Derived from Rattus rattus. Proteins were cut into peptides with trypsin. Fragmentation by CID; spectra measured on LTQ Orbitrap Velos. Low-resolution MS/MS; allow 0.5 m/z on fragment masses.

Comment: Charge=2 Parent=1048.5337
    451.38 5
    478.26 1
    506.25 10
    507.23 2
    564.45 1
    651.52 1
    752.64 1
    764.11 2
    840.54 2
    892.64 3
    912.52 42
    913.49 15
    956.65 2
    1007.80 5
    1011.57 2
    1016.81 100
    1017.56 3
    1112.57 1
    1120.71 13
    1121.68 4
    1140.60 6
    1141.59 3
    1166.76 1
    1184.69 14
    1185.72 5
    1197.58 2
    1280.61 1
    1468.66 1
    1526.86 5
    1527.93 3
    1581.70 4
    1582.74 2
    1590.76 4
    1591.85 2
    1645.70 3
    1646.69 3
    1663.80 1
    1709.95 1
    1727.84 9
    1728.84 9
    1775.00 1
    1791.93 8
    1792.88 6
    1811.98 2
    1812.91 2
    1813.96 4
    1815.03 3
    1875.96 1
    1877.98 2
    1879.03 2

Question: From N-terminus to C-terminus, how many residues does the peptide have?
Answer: The peptide has 16 residues.

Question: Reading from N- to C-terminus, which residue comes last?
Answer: Lysine, i.e. K.

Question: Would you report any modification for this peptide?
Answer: Yep: acetylation on the N-terminus, oxidation on M12 and an iTRAQ 8-plex tag on K16.

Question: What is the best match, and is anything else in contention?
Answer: [Acetyl]-SYGRPPPDVEGM[Oxidation]TSLK[iTRAQ8plex], almost certain, 99%

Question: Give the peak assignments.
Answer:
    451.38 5 [y1]
    478.26 1 [unknown]
    506.25 10 [b4]
    507.23 2 [b4 isotope]
    564.45 1 [y2]
    651.52 1 [y3]
    752.64 1 [unknown]
    764.11 2 [unknown]
    840.54 2 [unknown]
    892.64 3 [unknown]
    912.52 42 [b8]
    913.49 15 [b8 isotope]
    956.65 2 [y6]
    1007.80 5 [unknown]
    1011.57 2 [b9]
    1016.81 100 [unknown]
    1017.56 3 [unknown]
    1112.57 1 [unknown]
    1120.71 13 [unknown]
    1121.68 4 [unknown]
    1140.60 6 [b10]
    1141.59 3 [b10 isotope]
    1166.76 1 [unknown]
    1184.69 14 [y8]
    1185.72 5 [y8 isotope]
    1197.58 2 [b11]
    1280.61 1 [unknown]
    1468.66 1 [unknown]
    1526.86 5 [unknown]
    1527.93 3 [unknown]
    1581.70 4 [unknown]
    1582.74 2 [unknown]
    1590.76 4 [y12]
    1591.85 2 [y12 isotope]
    1645.70 3 [b15]
    1646.69 3 [b15 isotope]
    1663.80 1 [unknown]
    1709.95 1 [unknown]
    1727.84 9 [unknown]
    1728.84 9 [unknown]
    1775.00 1 [unknown]
    1791.93 8 [unknown]
    1792.88 6 [unknown]
    1811.98 2 [unknown]
    1812.91 2 [unknown]
    1813.96 4 [unknown]
    1815.03 3 [unknown]
    1875.96 1 [unknown]
    1877.98 2 [unknown]
    1879.03 2 [unknown]

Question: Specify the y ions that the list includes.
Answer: y1, y2, y3, y6, y8 and y12.

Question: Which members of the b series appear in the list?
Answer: b4, b8, b9, b10, b11 and b15.